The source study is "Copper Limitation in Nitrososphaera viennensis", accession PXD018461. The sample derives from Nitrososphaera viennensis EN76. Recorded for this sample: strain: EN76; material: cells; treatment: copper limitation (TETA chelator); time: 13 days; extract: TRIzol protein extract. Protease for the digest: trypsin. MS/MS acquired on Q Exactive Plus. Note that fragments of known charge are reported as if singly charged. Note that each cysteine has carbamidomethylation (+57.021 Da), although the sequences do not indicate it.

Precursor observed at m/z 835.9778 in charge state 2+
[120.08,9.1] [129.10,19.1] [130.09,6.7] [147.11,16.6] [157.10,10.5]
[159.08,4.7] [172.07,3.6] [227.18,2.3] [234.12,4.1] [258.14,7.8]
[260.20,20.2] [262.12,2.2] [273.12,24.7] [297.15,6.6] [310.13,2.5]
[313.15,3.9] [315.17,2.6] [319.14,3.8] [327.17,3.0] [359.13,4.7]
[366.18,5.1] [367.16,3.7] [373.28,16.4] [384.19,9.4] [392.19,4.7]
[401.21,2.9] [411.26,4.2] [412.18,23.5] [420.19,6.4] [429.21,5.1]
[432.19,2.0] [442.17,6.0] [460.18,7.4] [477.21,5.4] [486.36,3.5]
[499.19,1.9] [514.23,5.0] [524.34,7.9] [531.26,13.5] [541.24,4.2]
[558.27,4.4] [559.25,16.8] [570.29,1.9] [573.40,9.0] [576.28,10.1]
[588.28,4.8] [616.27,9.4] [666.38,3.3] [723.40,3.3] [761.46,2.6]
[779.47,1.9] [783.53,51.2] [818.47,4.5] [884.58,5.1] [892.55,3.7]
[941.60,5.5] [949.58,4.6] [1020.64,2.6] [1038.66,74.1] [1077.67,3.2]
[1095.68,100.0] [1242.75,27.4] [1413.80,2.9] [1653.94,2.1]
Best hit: GVTGNFGPGTPLSIIIK
Match probability: 0.99
Modified residues: none | Molecular formula: C77H127N19O22 | Calculated mass: 1669.9403 Da | Precursor mass error: +0.4 ppm | Matched intensity: 83% | Cleavages seen: 14 of 16 | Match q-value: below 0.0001 | Species: Nitrososphaera viennensis | Measured neutral mass: 1669.941 Da | Order taken from the database: G1-V2, P11-L12
Annotated peaks: 120.08: imm(F), 129.10: a2, 130.09: y1-NH3, 147.11: y1, 157.10: b2, 159.08: internal TG, 172.07: internal GN, 227.18: internal II, 234.12: internal NF-CO, 258.14: b3, 260.20: y2, 262.12: internal NF, 273.12: internal TGN, 297.15: b4-H2O, 313.15: internal GPGT, 315.17: b4, 319.14: internal GNF, 373.28: y3, 401.21: a5, 411.26: internal PLSI, 412.18: b5-NH3, 420.19: internal TGNF, 429.21: b5, 486.36: y4, 524.34: internal PLSII, 558.27: b6-H2O, 559.25: b6-NH3, 573.40: y5, 576.28: b6, 616.27: b7-NH3, 783.53: y7, 884.58: y8, 941.60: y9, 1020.64: y10-H2O, 1038.66: y10, 1077.67: y11-H2O, 1095.68: y11, 1242.75: y12, 1413.80: y14